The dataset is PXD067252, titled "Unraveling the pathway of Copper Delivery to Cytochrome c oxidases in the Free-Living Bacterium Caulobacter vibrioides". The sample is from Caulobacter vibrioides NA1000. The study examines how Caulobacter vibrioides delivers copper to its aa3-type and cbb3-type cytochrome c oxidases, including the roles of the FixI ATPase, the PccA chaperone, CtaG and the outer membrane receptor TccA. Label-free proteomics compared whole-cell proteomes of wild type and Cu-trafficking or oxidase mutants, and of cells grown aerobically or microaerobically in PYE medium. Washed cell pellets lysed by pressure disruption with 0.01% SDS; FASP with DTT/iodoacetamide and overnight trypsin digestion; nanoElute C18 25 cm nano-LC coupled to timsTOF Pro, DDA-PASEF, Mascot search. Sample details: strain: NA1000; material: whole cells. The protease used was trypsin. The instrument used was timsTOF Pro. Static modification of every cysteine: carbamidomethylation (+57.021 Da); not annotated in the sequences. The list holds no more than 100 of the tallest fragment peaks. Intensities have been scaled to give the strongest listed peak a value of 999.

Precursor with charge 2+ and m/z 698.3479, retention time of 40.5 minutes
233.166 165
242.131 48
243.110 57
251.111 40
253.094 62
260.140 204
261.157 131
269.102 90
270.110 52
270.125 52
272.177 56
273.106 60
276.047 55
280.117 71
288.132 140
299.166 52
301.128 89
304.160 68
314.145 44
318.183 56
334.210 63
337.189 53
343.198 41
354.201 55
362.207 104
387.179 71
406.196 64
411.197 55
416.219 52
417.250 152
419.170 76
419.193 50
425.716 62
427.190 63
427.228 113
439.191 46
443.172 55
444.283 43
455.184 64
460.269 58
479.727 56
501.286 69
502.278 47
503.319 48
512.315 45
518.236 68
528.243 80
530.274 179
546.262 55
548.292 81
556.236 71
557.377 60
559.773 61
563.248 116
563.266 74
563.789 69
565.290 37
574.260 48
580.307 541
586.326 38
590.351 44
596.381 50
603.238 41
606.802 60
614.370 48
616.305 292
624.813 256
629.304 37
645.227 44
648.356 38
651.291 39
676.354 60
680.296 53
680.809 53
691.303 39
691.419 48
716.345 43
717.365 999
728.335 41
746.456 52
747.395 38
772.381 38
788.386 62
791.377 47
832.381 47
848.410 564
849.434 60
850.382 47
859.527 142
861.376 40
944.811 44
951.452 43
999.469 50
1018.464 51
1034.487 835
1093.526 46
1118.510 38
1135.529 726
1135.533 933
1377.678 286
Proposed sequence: FLTWMHYLER
Estimated confidence: very high, 99%
Other candidates: none found
Mods: none
Chemical formula: C67H94N16O15S
Calculated mass: 1394.6805 Da
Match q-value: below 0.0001
Species: Caulobacter vibrioides
Precursor neutral mass: 1394.681 Da
Order not shown by the fragments: E9-R10
Peak annotations:
y2: 304.160
y3: 417.250
y4: 580.307
y5: 717.365
y6: 848.410
y7: 1034.487
y8: 1135.533
y9++: 624.813
b2: 261.157
b3: 362.207
b4: 548.292
y8-NH3: 1118.510
y9-NH3++: 616.305
b4-H2O: 530.274
a2: 233.166
a3: 334.210
int. TW-CO: 260.140
int. TW-H2O: 270.125
int. TW: 288.132
int. HY: 301.128
int. YLE: 406.196
int. WMH: 455.184
int. TWMH: 556.236